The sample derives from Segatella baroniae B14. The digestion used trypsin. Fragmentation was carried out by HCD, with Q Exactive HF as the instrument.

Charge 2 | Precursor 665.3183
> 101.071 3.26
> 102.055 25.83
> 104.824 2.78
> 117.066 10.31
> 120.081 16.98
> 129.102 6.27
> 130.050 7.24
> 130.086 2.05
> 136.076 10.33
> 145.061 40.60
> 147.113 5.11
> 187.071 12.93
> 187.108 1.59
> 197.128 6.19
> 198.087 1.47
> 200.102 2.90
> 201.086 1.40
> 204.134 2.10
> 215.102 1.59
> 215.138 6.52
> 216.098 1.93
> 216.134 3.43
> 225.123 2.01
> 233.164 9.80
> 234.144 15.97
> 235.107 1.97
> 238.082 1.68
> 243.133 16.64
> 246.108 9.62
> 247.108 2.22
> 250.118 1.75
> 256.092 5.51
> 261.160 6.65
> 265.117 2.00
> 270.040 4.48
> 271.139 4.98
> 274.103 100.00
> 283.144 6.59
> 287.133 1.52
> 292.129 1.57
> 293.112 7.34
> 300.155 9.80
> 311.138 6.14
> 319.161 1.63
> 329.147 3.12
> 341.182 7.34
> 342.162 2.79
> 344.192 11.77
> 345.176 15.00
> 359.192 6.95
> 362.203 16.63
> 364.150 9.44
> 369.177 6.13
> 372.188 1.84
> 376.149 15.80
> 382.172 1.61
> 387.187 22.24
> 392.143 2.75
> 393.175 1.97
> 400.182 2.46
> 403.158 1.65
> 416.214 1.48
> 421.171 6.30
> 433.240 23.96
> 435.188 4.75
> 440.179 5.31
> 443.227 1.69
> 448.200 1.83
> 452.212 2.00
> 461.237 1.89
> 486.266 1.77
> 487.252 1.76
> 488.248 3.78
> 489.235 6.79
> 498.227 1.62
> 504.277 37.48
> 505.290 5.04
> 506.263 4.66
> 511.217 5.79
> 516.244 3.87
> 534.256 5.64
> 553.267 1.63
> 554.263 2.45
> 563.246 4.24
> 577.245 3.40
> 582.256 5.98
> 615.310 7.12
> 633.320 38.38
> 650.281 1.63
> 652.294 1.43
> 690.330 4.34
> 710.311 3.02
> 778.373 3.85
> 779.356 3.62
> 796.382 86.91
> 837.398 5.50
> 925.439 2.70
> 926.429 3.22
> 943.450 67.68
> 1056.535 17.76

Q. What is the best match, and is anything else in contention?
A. SGELFYEAAQSK [99%]

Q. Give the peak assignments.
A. 101.071 immonium Q; 102.055 immonium E; 117.066 a2+; 120.081 immonium F; 129.102 y1-H2O+; 130.086 y1-NH3+; 136.076 immonium Y; 145.061 b2+; 147.113 y1+; 187.071 GE internal; 198.087 QS-H2O internal; 200.102 AQ internal; 201.086 EA internal; 215.138 EL-CO internal; 216.098 QS internal; 216.134 y2-H2O+; 225.123 EL-H2O internal; 233.164 LF-CO internal; 234.144 y2+; 243.133 EL internal; 246.108 a3+; 256.092 b3-H2O+; 261.160 LF internal; 265.117 YE-CO internal; 271.139 AAQ internal; 274.103 b3+; 283.144 FY-CO internal; 287.133 AQS internal; 293.112 YE internal; 300.155 GEL internal; 311.138 FY internal; 344.192 y3-H2O+; 345.176 y3-NH3+; 359.192 a4+; 362.203 y3+; 364.150 YEA internal; 369.177 b4-H2O+; 387.187 b4+; 400.182 EAAQ internal; 416.214 y4-NH3+; 433.240 y4+; 435.188 YEAA internal; 440.179 FYE internal; 486.266 y5-H2O+; 487.252 y5-NH3+; 504.277 y5+; 506.263 a5+; 511.217 FYEA internal; 516.244 b5-H2O+; 534.256 b5+; 553.267 ELFY internal; 615.310 y6-H2O+; 633.320 y6+; 778.373 y7-H2O+; 779.356 y7-NH3+; 796.382 y7+; 925.439 y8-H2O+; 926.429 y8-NH3+; 943.450 y8+; 1056.535 y9+
Likely interfering peptide: VDNYFIEEDGK/2 at m/z 664.80, with 204.134 y2+; 215.102 b2+; 319.161 y3+; 329.147 b3+; 448.200 y4+; 577.245 y5+; 690.330 y6+; 837.398 y7+